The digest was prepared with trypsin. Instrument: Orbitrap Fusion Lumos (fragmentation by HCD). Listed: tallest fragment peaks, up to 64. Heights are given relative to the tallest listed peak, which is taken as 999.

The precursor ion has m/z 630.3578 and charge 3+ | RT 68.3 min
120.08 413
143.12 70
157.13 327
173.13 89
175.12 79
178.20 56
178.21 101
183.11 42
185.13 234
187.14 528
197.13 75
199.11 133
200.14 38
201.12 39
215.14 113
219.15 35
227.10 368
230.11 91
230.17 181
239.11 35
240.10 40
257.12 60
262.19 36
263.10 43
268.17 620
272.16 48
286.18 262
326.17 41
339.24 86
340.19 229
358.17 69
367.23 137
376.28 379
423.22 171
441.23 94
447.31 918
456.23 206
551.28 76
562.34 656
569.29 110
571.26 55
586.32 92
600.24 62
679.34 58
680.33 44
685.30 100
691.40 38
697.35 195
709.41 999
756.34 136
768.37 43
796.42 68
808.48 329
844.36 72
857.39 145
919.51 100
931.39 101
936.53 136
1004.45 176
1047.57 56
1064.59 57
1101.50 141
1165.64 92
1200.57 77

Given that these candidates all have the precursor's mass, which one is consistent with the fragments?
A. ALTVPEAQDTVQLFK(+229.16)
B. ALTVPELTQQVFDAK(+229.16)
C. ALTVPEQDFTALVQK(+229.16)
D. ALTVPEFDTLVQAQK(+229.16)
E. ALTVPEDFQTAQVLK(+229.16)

Candidate B: ALTVPELTQQVFDAK(+229.16). Counting the matched b and y ions gives 3 for A, 10 for B, 3 for C, 3 for D and 3 for E.

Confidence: 99%
Annotated peaks:
120.08 Imm-F
157.13 a(2)
173.13 internal-TV-CO
183.11 internal-TV-H2O
185.13 b(2)
187.14 internal-LT-CO
197.13 internal-VP
199.11 internal-PE-CO
201.12 internal-TV
215.14 internal-LT
227.10 internal-PE
230.11 internal-TQ
230.17 tag ion
257.12 internal-QQ
263.10 internal-FD
268.17 b(3)-H2O
286.18 b(3)
326.17 internal-VPE
340.19 internal-PEL
358.17 internal-TQQ
367.23 b(4)-H2O
376.28 y(1)
441.23 internal-PELT
447.31 y(2)
562.34 y(3)
569.29 internal-PELTQ
691.40 y(4)-H2O
697.35 internal-PELTQQ
709.41 y(4)
808.48 y(5)
919.51 y(6)-NH3
936.53 y(6)
1047.57 y(7)-NH3
1064.59 y(7)
1165.64 y(8)